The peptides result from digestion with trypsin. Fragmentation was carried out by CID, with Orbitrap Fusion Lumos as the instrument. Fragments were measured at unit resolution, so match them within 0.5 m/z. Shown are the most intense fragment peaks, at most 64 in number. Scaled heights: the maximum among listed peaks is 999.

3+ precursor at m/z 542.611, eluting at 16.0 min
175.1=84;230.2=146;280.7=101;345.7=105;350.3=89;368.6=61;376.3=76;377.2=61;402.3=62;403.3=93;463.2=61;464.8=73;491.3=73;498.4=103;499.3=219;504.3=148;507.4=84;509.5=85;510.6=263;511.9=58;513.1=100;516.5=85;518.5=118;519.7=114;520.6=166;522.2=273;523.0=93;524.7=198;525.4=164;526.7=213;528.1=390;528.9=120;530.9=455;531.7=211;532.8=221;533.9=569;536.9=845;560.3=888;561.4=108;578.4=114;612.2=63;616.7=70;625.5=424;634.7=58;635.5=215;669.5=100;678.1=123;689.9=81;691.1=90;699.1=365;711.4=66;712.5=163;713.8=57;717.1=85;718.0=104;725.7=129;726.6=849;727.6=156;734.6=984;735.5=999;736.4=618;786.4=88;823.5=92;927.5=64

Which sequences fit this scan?
1) (+229.16)-FGGSGTSSRPSSNR: confident

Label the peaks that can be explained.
{"175.1": "y1", "376.3": "y3", "402.3": "y7^2", "403.3": "b7-H2O^2", "463.2": "y4", "491.3": "b3", "524.7": "y10^2 or b9-H2O^2", "533.9": "b9^2", "536.9": "prec-H2O^3", "560.3": "y5", "561.4": "y5+i", "578.4": "b4", "625.5": "y13^2", "635.5": "b5", "669.5": "b12^2", "726.6": "b13^2", "823.5": "b7"}

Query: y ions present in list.
y1, y3, y4, y5, y7 and y13.